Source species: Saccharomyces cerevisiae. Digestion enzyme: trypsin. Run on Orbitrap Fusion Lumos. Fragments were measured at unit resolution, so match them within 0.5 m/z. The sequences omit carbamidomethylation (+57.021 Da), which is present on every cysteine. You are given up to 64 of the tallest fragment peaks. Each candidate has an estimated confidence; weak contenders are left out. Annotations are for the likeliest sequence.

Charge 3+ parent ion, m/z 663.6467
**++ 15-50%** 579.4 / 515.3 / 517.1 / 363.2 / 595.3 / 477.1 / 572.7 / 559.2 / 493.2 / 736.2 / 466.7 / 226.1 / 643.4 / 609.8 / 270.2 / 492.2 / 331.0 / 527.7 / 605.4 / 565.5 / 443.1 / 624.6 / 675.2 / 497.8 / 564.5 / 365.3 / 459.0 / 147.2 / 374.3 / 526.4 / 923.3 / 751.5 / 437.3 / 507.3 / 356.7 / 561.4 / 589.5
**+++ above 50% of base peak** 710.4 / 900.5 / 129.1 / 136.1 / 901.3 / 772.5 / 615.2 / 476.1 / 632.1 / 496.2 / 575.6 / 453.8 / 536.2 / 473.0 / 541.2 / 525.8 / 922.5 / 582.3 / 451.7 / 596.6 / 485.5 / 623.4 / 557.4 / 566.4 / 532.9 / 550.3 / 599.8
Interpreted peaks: [(363.2, "y3 +TSR"), (623.4, "y5 +FI"), (710.4, "y6 +S"), (922.5, "y8 +PD"), (643.4, "b6"), (900.5, "b8 +EK"), (923.3, "y8 M+1")]
Peptide: VSRGENEKS[+79.9663]PDSFITSR 0.99
PTMs: phosphorylation on S9; Chemical formula: C79H130N25O33P; Calculated monoisotopic mass: 1987.9000 Da; Error: +9.2 ppm; Backbone bonds with an ion: 6 of 16; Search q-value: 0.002; Protein: Karyogamy protein KAR9 (KAR9, P32526); Protein's organism: Saccharomyces cerevisiae; Observed mass: 1987.918 Da; Residues the ladder does not order: V1-N6, E7-K8, P10-D11, F13-I14, T15-R17